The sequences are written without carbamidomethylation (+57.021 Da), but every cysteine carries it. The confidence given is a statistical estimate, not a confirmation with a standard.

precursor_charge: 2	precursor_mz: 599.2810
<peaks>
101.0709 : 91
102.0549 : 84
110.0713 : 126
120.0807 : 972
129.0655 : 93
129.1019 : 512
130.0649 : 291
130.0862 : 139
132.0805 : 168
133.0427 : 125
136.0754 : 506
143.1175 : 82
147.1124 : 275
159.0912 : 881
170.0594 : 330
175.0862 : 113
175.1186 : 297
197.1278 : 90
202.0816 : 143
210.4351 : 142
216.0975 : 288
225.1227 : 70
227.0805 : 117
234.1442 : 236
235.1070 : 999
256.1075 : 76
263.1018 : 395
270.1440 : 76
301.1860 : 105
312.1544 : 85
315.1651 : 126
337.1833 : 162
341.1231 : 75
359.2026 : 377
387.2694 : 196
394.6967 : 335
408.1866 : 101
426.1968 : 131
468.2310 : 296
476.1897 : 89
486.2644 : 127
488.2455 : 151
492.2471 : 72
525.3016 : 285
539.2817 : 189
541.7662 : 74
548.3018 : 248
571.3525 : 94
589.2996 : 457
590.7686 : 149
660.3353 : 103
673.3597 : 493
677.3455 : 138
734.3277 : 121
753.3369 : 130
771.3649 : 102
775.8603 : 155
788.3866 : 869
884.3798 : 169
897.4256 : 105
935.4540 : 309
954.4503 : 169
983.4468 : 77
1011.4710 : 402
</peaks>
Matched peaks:
mz,ion
102.0549,Imm-E
129.1019,y_1-H2O
130.0862,y_1-NH3
136.0754,Imm-Y
147.1124,y_1
159.0912,Imm-W
202.0816,int. GGS
234.1442,y_2
315.1651,int. GGSI
548.3018,y_6
590.7686,prec-NH3++
677.3455,y_7
897.4256,y_9
954.4503,y_10
1011.4710,y_11
Assignment: WGGGYEGGSISK (99%)
Mods: none
Calculated mass: 1196.5462 Da
Share of listed intensity explained: 27%
Bonds covered: 7 of 11
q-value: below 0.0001
Precursor neutral mass: 1196.547 Da

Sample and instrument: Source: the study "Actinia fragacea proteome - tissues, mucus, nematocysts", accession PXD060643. Sample origin: Actinia fragacea. Recorded for this sample: material: nematocysts; extract: SDT buffer protein extract, trypsin digest. Proteolytic enzyme: trypsin. Analysis was carried out on Q Exactive HF.